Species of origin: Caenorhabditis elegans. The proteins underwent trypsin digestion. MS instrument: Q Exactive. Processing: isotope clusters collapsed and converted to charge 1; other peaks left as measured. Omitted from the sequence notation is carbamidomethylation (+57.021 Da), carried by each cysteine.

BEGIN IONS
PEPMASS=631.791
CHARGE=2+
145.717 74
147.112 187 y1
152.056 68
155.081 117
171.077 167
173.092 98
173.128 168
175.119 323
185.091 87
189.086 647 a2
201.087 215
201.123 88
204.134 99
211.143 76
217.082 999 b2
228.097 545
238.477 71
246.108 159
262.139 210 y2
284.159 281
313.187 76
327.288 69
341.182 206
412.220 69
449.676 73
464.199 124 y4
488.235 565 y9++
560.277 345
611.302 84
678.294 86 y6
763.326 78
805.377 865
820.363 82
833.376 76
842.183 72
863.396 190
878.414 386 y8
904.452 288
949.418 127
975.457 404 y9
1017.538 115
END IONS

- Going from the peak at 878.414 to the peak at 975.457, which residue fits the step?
  The observed gap, 97.043, agrees with the residue mass of proline (P), 97.053.

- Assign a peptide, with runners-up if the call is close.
  SEAPSIVDSN(+0.98)DK (confidence 98%)

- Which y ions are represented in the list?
  y1, y2, y4, y6, y8 and y9.

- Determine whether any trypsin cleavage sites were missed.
  No missed cleavages.